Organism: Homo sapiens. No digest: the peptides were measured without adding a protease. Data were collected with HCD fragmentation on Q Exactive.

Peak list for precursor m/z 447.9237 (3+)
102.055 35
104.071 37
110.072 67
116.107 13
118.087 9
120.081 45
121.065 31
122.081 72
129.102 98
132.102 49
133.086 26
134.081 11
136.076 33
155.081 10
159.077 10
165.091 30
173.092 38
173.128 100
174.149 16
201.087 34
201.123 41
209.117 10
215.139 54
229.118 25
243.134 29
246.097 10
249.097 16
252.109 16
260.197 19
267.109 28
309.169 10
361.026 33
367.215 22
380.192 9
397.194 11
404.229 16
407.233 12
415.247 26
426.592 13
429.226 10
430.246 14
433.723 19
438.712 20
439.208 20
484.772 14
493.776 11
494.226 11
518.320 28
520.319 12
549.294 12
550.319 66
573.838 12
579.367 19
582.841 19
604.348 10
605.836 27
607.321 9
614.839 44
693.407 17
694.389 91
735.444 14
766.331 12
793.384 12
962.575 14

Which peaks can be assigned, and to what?
102.055 E immonium, 110.072 H immonium, 132.102 y1, 215.139 a2, 243.134 b2, 260.197 y2, 367.215 y9+++, 380.192 b3, 407.233 y3, 426.592 p-CH4SO+++, 518.320 y9-CH4SO++, 520.319 y4, 550.319 y9++, 582.841 y10-CH4SO++, 605.836 b10++, 607.321 b5, 614.839 y10++, 735.444 y6, 962.575 y8

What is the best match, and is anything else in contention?
IEHNLSKIM[Oxidation]KL (0.99)